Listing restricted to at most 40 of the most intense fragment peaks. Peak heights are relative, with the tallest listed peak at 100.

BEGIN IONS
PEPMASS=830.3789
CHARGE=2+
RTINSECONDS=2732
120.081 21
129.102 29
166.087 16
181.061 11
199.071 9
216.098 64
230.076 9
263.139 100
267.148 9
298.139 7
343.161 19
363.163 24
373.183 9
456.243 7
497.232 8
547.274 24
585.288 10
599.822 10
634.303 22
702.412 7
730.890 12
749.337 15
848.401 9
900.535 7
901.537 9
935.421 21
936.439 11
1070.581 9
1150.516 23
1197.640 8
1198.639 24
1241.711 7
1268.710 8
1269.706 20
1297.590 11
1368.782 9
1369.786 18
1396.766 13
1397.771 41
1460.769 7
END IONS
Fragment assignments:
547.274 → y5
634.303 → y6 +S
749.337 → y7 +D
848.401 → y8 +V
935.421 → y9 +S
1150.516 → y11 +SQ
216.098 → b2 +SQ
363.163 → b3 +F
1297.590 → b12
129.102 → y1-18
199.071 → b2-17
120.081 → immonium F
Top candidate: SQFFSQSVDSPSSEK - 99%
Mods: none
Precursor error: +0.5 ppm
Matched intensity: 39%
Backbone bonds with an ion: 9 of 14
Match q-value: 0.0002
Source protein: Isoform 4 of LIM and calponin homology domains-containing protein 1 (LIMCH1, Q9UPQ0-4)
Organism: Homo sapiens

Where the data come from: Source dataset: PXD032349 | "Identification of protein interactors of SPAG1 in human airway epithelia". Derived from Homo sapiens. The digesting enzyme was trypsin. Acquisition details: instrument Q Exactive HF, fragmentation HCD.